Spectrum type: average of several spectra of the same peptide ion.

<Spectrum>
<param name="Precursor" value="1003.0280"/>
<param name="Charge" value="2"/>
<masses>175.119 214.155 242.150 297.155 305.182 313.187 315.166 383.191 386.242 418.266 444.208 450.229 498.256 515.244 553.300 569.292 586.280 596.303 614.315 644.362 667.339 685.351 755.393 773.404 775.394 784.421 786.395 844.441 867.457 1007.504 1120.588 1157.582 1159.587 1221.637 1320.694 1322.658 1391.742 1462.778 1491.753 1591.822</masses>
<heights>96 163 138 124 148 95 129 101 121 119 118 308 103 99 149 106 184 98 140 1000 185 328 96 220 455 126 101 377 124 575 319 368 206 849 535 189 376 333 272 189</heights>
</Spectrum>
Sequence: VGGSLEAAVTLYAEPELSAK, probability 0.99
Formula: C89H145N21O31
Calculated mass: 2004.0415 Da
Organism: Escherichia coli
Order not fixed by the main ion series: V1-L5, P15-E16, S18-K20
Annotated peaks: 242.150 [internal-AAV] | 305.182 [y3] | 315.166 [internal-GGSL] | 418.266 [y4] | 498.256 [internal-PELSA] | 596.303 [b7-H2O] | 614.315 [b7] | 644.362 [y6] | 667.339 [b8-H2O] | 685.351 [b8] | 755.393 [y7-H2O] | 773.404 [y7] | 784.421 [b9] | 844.441 [y8] | 867.457 [b10-H2O] | 1007.504 [y9] | 1120.588 [y10] | 1221.637 [y11] | 1320.694 [y12] | 1391.742 [y13] | 1462.778 [y14] | 1591.822 [y15]

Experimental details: Species of origin: Escherichia coli. Fragmentation technique: HCD.